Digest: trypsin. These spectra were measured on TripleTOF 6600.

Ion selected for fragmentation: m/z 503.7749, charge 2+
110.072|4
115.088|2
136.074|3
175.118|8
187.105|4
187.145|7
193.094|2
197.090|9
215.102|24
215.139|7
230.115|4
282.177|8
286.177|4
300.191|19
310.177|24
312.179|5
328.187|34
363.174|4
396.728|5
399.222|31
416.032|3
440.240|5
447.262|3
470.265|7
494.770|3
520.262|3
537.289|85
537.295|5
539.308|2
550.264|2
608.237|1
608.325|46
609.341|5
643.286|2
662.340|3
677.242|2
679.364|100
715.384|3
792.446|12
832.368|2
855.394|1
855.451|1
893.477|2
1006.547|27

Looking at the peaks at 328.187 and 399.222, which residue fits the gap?
A difference of 71.035 is observed; it matches alanine (A), residue mass 71.037.

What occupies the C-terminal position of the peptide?
Arginine (R).

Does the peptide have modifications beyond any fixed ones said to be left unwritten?
Yes. Modification(s): acetylation on the N-terminus.

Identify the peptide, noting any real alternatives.
#1 (ac)-ATIAAPQHR, very strong, 99%

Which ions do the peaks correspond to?
| m/z | ion |
|---|---|
| 110.072 | Imm-H |
| 175.118 | y1 |
| 187.105 | a2 |
| 187.145 | int TI-CO |
| 197.090 | b2-H2O |
| 215.102 | b2 |
| 215.139 | int TI |
| 286.177 | int TIA |
| 300.191 | a3 |
| 310.177 | b3-H2O |
| 312.179 | y2 |
| 328.187 | b3 |
| 396.728 | y7^2 |
| 399.222 | b4 |
| 440.240 | y3 |
| 470.265 | b5 |
| 494.770 | parent-H2O^2 |
| 520.262 | y4-NH3 |
| 537.289 | y4 |
| 608.325 | y5 |
| 662.340 | y6-NH3 |
| 679.364 | y6 |
| 792.446 | y7 |
| 1006.547 | parent |

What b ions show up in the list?
b2, b3, b4 and b5.

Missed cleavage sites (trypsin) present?
None present.

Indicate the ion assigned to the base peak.
m/z 679.364 = y6; the last 6 residues (AAPQHR), charge 1+.

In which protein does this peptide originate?
T-complex protein 1 subunit delta (LOC101507513, A0A1S2Y8T2), residues 2 to 10.